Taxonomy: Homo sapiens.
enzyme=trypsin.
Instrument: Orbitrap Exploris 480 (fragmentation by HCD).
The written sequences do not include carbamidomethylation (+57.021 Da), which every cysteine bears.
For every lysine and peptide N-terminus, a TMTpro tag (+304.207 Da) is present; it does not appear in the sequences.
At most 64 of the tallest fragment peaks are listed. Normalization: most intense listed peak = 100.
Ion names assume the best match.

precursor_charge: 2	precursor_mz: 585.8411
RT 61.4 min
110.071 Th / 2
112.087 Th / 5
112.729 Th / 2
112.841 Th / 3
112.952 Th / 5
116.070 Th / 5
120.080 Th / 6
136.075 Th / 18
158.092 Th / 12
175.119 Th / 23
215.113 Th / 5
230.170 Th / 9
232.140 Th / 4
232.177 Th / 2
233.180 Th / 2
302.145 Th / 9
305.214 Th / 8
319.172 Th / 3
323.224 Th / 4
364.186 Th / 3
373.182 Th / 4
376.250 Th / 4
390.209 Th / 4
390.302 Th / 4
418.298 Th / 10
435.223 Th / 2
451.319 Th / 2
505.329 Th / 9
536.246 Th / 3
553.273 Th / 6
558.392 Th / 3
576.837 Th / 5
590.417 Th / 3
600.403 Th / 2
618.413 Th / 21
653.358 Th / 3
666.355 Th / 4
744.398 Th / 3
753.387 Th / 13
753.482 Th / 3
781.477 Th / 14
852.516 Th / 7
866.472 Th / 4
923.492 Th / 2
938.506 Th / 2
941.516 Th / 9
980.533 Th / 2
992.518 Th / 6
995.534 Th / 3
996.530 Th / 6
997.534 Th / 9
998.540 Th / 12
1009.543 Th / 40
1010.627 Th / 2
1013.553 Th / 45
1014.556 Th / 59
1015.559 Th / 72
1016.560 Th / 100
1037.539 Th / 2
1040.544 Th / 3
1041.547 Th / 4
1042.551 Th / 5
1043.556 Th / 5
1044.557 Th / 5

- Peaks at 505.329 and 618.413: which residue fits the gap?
  Spacing 113.084 -> leucine or isoleucine (L/I), residue mass 113.084.

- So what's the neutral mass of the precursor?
  Computed: 1169.668 Da. Method: (m/z − 1.00728) × 2.

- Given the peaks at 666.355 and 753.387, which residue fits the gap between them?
  The gap comes to 87.032. The residue that fits is serine (S), residue mass 87.032.

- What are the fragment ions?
  175.119 = y1+ +R, 232.140 = y2+ +G, 319.172 = y3+ +S, 390.209 = y4+ +A, 553.273 = y5+ +Y, 666.355 = y6+ +L, 753.387 = y7+ +S, 418.298 = b1+ +L, 505.329 = b2+ +S, 618.413 = b3+ +L, 781.477 = b4+ +Y, 852.516 = b5+ +A, 158.092 = y1-NH3+, 215.113 = y2-NH3+, 302.145 = y3-NH3+, 373.182 = y4-NH3+, 536.246 = y5-NH3+, 600.403 = b3-H2O+, 390.302 = a1+, 590.417 = a3+, 753.482 = a4+, 576.837 = parent-H2O++, 364.186 = int. SLY, 435.223 = int. SLYA, 112.087 = immonium R-NH3, 136.075 = immonium Y, 305.214 = whole tag

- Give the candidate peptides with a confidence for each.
  LSLYASGR
Conf.: firm
Other possibilities: n/a

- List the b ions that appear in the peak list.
  b1, b2, b3, b4 and b5.

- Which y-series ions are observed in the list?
  y1, y2, y3, y4, y5, y6 and y7.

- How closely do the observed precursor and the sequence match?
  Calculated m/z: 585.8437; error: -4.5 ppm.